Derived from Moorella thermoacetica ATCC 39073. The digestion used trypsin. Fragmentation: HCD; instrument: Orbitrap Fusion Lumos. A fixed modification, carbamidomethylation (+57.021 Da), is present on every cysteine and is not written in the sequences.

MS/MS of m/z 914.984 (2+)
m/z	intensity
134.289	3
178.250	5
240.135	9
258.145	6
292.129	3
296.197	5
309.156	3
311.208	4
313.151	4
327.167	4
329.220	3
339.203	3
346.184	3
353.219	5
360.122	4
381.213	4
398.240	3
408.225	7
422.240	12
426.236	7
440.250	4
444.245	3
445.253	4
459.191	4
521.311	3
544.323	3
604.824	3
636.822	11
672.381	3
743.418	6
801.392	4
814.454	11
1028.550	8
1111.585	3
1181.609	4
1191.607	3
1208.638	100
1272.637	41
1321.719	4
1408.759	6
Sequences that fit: {"LGSVSIPM(+15.99)DVAAQVVNGR": "very high"}
Calculated mass: 1827.9513 Da; Share of listed intensity explained: 75%; Cleavages seen: 10 of 17; Measured neutral mass: 1827.953 Da; Residues whose order the peaks leave open: L1-S3, V4-S5, P7-M8, D9-V10, N16-R18
Ions assigned: 240.135 b3-H2O | 258.145 b3 | 339.203 b4-H2O | 346.184 y3 | 360.122 int(PM(+15.99)D) | 398.240 int(AQVV) | 426.236 b5-H2O | 444.245 b5 | 445.253 y4 | 459.191 int(PM(+15.99)DV) | 544.323 y5 | 604.824 y12-CH4SO++ | 636.822 y12++ | 672.381 y6 | 743.418 y7 | 814.454 y8 | 1028.550 y10 | 1111.585 y11-CH4SO | 1208.638 y12-CH4SO | 1272.637 y12 | 1321.719 y13-CH4SO | 1408.759 y14-CH4SO